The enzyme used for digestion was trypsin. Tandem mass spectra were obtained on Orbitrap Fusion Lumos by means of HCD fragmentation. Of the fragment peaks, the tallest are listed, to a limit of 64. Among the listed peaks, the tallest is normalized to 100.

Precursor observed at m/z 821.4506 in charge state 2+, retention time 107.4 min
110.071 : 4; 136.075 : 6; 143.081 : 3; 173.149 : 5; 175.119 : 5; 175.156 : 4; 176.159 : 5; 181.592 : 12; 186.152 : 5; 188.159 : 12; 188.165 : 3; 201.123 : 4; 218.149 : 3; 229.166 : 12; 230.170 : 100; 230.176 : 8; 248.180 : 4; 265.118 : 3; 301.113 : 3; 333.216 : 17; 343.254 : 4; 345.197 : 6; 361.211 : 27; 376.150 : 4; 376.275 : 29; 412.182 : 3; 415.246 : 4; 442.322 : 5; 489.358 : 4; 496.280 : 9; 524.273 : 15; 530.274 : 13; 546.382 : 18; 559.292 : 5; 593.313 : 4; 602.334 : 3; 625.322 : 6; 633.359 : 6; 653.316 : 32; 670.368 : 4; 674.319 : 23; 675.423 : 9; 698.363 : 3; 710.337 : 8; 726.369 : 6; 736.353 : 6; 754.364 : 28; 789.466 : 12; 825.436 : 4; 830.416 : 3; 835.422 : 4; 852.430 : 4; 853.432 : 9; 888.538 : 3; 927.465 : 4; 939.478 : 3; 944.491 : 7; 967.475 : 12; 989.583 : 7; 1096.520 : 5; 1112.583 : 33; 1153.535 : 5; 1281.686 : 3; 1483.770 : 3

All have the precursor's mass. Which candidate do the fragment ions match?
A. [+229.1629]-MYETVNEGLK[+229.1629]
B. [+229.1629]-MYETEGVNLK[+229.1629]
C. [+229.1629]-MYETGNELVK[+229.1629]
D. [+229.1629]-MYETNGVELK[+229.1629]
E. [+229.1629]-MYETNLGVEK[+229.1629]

A, i.e. [+229.1629]-MYETVNEGLK[+229.1629].

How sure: very strong
Identified fragments: 136.075 [Imm-Y], 201.123 [int(TV)], 230.170 [cleaved tag], 301.113 [int(NEG)], 333.216 [a1], 361.211 [b1], 376.275 [y1], 489.358 [y2], 496.280 [a2], 524.273 [b2], 546.382 [y3], 625.322 [a3], 653.316 [b3], 675.423 [y4], 726.369 [a4], 736.353 [b4-H2O], 754.364 [b4], 789.466 [y5], 825.436 [a5], 835.422 [b5-H2O], 853.432 [b5], 888.538 [y6], 939.478 [a6], 967.475 [b6], 989.583 [y7], 1096.520 [b7], 1153.535 [b8], 1281.686 [y9]